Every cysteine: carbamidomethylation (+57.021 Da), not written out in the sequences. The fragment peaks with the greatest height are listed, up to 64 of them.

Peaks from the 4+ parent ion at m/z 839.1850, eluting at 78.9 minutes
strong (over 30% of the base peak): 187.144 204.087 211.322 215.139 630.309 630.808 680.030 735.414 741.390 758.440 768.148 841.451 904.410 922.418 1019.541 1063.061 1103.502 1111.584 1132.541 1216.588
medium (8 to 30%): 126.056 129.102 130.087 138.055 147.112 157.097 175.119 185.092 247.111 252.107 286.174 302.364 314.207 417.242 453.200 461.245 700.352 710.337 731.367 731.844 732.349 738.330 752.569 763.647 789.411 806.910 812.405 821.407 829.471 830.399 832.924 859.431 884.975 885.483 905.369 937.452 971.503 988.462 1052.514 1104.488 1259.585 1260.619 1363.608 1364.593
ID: TPSPPEEPSPLPSPTASPN(+0.98)HTLAPASPAPVRPR
P(correct): 85%
Alternative assignments: -
Modifications: deamidation on N19
Molecular formula: C148H233N41O48
Monoisotopic mass: 3352.7052 Da
Matched intensity: 37%
Cleavages seen: 9 of 32
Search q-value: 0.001
Measured neutral mass: 3352.711 Da
Stretches of unproven order: T1-E7, P8-S9, P10-L11, P14-A16, P18-N19, H20-P32
Annotated peaks: 175.119 (y1), 286.174 (internal TLA), 453.200 (internal PPEE), 680.030 (y20^3), 710.337 (a7), 735.414 (y14^2), 738.330 (b7), 741.390 (y22^3), 841.451 (y16^2), 884.975 (y17^2), 885.483 (y17^2+i), 904.410 (b9-18), 922.418 (b9), 1019.541 (y20^2), 1063.061 (y21^2), 1111.584 (y22^2), 1132.541 (b11)

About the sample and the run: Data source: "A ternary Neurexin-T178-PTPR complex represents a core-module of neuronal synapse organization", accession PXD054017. Species in the dataset: Mus musculus and Rattus norvegicus. Recorded for this sample: material: brain membrane fraction; treatment: none (input membranes); method: Q Exactive HF-X, HCD top25. Cleaved with trypsin. Fragmentation method: HCD.